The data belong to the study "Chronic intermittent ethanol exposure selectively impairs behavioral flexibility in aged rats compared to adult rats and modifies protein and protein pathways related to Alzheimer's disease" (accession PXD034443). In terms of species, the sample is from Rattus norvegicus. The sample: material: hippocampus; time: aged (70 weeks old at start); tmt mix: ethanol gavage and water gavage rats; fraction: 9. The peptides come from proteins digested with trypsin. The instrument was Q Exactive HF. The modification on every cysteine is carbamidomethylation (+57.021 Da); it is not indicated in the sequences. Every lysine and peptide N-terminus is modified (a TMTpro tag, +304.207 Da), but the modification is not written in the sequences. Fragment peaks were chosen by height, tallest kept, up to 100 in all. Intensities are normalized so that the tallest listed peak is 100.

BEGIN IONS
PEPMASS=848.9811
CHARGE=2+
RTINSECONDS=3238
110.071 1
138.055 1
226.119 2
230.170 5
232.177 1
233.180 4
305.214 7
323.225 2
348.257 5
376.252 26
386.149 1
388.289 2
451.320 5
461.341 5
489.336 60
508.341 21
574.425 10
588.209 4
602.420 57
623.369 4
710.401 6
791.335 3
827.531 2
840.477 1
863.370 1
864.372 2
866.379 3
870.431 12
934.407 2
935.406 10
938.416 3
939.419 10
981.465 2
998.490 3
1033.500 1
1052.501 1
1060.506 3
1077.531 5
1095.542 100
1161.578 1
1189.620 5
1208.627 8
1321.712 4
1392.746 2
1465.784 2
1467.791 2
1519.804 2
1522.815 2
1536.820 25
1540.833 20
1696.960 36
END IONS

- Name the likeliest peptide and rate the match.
  1. ALIPQCSDGK	secure

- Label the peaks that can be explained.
  451.320 is y1+ +K, 508.341 is y2+ +G, 623.369 is y3+ +D, 710.401 is y4+ +S, 870.431 is y5+ +C, 998.490 is y6+ +Q, 1095.542 is y7+ +P, 1208.627 is y8+ +I, 1321.712 is y9+ +L, 376.252 is b1+ +A, 489.336 is b2+ +L, 602.420 is b3+ +I, 827.531 is b5+ +PQ, 1189.620 is b8+ +CSD, 981.465 is y6-NH3+, 1077.531 is y7-H2O+, 348.257 is a1+, 461.341 is a2+, 574.425 is a3+, 1696.960 is prec+, 226.119 is internal PQ, 386.149 is internal PQC, 588.209 is internal PQCSD, 305.214 is tag ion